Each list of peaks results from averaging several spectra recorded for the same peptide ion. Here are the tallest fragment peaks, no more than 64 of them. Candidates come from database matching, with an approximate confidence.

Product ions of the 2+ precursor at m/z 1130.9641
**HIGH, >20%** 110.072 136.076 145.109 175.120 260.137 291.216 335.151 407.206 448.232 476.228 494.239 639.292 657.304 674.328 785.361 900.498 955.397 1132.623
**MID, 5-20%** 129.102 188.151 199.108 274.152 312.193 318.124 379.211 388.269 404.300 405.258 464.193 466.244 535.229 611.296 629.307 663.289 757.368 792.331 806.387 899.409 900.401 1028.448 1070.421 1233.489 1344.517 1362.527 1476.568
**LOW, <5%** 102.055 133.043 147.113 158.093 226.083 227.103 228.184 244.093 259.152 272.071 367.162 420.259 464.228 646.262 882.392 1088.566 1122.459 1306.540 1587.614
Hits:
#1 (itraq4)-DFSYQNEYDYEQAEC(cam)R | 0.99
Modified residues: an iTRAQ 4-plex tag on the N-terminus and carbamidomethylation on C15
Monoisotopic mass: 2259.9137 Da
Backbone bonds with an ion: 15 of 15
Residues whose order the peaks leave open: none
What each peak is:
- Imm-E, 102.055
- Imm-C(cam), 133.043
- Imm-Y, 136.076
- intact tag, 145.109
- y1-NH3+, 158.093
- y1+, 175.120
- int NE-H2O, 226.083
- int NE, 244.093
- b1+, 260.137
- y2-NH3+, 318.124
- y2+, 335.151
- a2+, 379.211
- b2+, 407.206
- y3+, 464.193
- a3+, 466.244
- b3-H2O+, 476.228
- b3+, 494.239
- y4+, 535.229
- a4+, 629.307
- b4-H2O+, 639.292
- y5-NH3+, 646.262
- b4+, 657.304
- y5+, 663.289
- a5+, 757.368
- b5+, 785.361
- y6+, 792.331
- b6+, 899.409
- b6+ isotope, 900.401
- y7+, 955.397
- b7+, 1028.448
- y8+, 1070.421
- precursor-NH3++, 1122.459
- y9+, 1233.489
- b9+, 1306.540
- y10-H2O+, 1344.517
- y10+, 1362.527
- y11+, 1476.568
- y12-NH3+, 1587.614

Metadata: The material is from Plasmodium falciparum. The data were collected using HCD fragmentation.